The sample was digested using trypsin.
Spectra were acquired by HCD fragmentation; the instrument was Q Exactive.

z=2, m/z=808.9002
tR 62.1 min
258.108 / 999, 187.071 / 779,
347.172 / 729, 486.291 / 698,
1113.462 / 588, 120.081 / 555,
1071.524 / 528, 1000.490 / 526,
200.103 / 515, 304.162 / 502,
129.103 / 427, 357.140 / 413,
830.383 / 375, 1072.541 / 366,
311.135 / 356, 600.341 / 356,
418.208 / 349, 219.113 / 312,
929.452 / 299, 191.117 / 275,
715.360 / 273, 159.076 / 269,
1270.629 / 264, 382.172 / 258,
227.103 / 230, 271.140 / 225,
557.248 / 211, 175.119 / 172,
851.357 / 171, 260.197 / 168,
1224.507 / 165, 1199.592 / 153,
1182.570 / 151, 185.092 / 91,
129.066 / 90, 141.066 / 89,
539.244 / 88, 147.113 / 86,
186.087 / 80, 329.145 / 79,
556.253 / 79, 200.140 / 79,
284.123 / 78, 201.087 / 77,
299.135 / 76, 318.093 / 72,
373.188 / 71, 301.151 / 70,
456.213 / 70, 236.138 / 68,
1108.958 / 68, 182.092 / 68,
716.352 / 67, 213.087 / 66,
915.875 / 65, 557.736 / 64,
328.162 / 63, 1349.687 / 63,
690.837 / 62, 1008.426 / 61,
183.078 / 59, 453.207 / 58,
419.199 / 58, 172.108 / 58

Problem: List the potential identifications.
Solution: FAQAQAAVDDNPEIK (confident)

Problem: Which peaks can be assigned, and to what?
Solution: [(147.113, "y1"), (260.197, "y2"), (486.291, "y4"), (600.341, "y5"), (715.360, "y6"), (830.383, "y7"), (929.452, "y8"), (1000.490, "y9"), (1071.524, "y10"), (1199.592, "y11"), (1270.629, "y12"), (219.113, "b2"), (347.172, "b3"), (418.208, "b4"), (129.103, "y1-H2O"), (1182.570, "y11-NH3"), (690.837, "y13-H2O^2"), (191.117, "a2"), (172.108, "int(AQ-CO)"), (200.103, "int(AQ)"), (227.103, "int(PE)"), (271.140, "int(AQA)"), (328.162, "int(QAQ)"), (120.081, "F immonium")]

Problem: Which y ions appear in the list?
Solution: y1, y2, y4, y5, y6, y7, y8, y9, y10, y11 and y12.

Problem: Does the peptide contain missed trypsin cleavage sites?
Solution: Zero missed sites.

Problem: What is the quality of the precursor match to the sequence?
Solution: m/z (calc) = 808.8994; error = +1.0 ppm.